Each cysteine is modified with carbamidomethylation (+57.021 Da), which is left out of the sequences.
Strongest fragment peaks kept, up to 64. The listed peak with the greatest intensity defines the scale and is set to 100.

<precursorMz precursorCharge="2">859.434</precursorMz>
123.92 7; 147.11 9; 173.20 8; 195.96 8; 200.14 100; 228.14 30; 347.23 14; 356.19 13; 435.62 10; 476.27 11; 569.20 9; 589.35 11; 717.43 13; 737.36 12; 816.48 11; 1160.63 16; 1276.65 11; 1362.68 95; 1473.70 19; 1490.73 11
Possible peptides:
- NIQSDSEQVQLESIK: 0.99
Mods: none | Chemical formula: C71H120N20O29 | Monoisotopic mass: 1716.8530 Da | Matched intensity: 87% | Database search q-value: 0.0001
Annotated peaks: 200.14 = a2, 1362.68 = y12, 228.14 = b2, 1473.70 = y13-NH3, 1160.63 = y10, 347.23 = y3, 717.43 = y6, 356.19 = b3, 737.36 = y13-NH3^2, 476.27 = y4, 589.35 = y5, 816.48 = y7, 1490.73 = y13, 147.11 = y1

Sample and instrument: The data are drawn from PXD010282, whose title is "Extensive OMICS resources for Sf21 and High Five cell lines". Species listed for the study: Spodoptera frugiperda and Trichoplusia ni. The sample: strain: High Five; material: cells; extract: tryptic peptides, high pH reversed-phase prefractionated; method: MaxQuant Andromeda peak list, HCD FTMS. Digest: trypsin. The software merged each recognised isotope cluster into one peak at charge 1.